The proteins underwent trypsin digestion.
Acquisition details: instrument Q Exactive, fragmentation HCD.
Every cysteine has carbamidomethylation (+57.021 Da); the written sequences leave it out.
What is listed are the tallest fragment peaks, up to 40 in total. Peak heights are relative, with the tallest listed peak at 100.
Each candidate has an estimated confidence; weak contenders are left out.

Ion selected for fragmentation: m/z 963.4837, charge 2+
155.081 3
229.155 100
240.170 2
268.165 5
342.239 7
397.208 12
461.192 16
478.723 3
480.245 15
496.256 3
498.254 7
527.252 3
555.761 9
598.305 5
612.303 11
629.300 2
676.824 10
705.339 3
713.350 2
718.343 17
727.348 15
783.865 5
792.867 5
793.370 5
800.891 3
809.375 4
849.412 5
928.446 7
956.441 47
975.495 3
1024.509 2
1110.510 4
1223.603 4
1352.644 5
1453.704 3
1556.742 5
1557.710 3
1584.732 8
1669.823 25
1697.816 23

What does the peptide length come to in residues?
The peptide is 18 residues long.

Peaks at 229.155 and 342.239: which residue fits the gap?
The match is leucine or isoleucine (L/I): gap 113.084, residue mass 113.084.

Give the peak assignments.
  229.16 y2
  342.24 y3
  461.19 b4
  809.38 b8
  956.44 b9
  478.72 b9^2+
  527.25 b10^2+
  1110.51 b11
  555.76 b11^2+
  1223.60 b12
  612.30 b12^2+
  1352.64 b13
  676.82 b13^2+
  727.35 b14^2+
  1584.73 b15
  792.87 b15^2+
  1697.82 b16
  849.41 b16^2+
  718.34 b14-H2O^2+
  783.87 b15-H2O^2+
  928.45 a9
  1556.74 a15
  1669.82 a16
  155.08 internal PG
  268.17 internal PGL
  397.21 internal PGLE
  496.26 internal PPPGF
  498.25 internal PGLET
  629.30 internal PGLETM
  793.37 b15^2+ isotope

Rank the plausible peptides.
CGSRPPPGFPGLETMLPL (99%)

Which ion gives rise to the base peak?
The ion observed at m/z 229.155 is y2. It represents the last 2 residues (PL), charge 1+.